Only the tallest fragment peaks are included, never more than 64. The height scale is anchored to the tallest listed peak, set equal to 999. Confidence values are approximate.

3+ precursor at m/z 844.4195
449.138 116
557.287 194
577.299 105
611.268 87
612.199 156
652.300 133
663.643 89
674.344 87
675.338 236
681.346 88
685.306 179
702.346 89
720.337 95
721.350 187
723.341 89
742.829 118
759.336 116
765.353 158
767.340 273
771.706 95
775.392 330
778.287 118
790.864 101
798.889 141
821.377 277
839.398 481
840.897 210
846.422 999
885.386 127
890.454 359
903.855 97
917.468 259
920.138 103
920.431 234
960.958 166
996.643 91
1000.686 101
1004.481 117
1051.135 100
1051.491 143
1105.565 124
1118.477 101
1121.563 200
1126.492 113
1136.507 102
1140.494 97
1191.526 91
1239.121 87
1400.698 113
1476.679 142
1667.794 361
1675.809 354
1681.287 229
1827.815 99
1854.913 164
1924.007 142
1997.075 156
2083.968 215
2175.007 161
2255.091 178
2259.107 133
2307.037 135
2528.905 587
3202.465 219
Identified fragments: 557.29 b5 | 674.34 y6 | 702.35 b6-H2O | 720.34 b6 | 775.39 y7 | 798.89 b14-H2O^2+ | 821.38 y15^2+ | 846.42 y8 | 890.45 b8 | 917.47 y9 | 920.43 b17-H2O^2+ | 1004.48 y10 | 1105.57 y11 | 1667.79 b15-H2O
Best hit: ELADKYGIPYFETSAATGQNVEK, probability 0.90
Elemental formula: C113H171N27O39
Theoretical neutral mass: 2530.2227 Da
Error: +5.5 ppm
Intensity explained: 32%
Backbone bonds with an ion: 9 of 22
Residues the ladder does not order: E1-K5, G7-I8, P9-E12, G18-K23

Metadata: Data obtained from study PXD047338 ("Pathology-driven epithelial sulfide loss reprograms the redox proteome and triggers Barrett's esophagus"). The sample derives from Homo sapiens. Conditions of this sample: material: esophageal biopsy. The digest was prepared with trypsin. Which instrument? timsTOF Pro 2.